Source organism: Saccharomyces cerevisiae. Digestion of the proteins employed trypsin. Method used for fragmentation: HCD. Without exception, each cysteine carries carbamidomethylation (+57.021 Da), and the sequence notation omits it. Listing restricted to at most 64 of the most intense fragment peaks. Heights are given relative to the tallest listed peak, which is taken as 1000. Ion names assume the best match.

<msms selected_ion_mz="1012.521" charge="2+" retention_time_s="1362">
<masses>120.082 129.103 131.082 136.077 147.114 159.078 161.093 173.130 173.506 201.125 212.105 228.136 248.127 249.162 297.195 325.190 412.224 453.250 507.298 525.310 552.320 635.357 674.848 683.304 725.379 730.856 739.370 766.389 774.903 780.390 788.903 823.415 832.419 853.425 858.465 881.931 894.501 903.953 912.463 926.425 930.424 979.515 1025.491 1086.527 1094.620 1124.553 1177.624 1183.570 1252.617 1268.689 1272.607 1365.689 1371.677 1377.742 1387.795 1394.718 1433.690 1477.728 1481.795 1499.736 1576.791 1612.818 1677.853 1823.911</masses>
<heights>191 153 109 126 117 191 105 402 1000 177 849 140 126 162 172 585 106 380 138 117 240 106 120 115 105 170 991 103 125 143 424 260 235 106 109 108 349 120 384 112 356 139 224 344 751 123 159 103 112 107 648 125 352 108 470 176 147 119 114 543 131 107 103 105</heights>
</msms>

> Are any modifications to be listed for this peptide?
No, there is none to report.

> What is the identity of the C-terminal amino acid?
Alanine (A)

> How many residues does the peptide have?
19 amino acid residues.

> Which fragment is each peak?
161.093 is y2+ +AA; 248.127 is y3+ +S; 930.424 is y10+; 1086.527 is y11+ +R; 1272.607 is y12+ +W; 1371.677 is y13+ +V; 1499.736 is y14+ +Q; 1612.818 is y15+ +I; 1823.911 is y17+ +PN; 912.463 is y17++; 201.125 is b2+ +SL; 412.224 is b4+ +PN; 525.310 is b5+ +I; 1094.620 is b9+; 1377.742 is b12+ +PAD; 774.903 is b14++ +GN; 1677.853 is b15+ +E; 903.953 is y17-NH3++; 507.298 is b5-H2O+; 635.357 is b6-H2O+; 766.389 is b14-NH3++; 173.130 is a2+; 325.190 is int LPN; 453.250 is int PNIQ; 552.320 is int PNIQV

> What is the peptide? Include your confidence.
- SLPNIQVWRPADGNEVSAA (confident)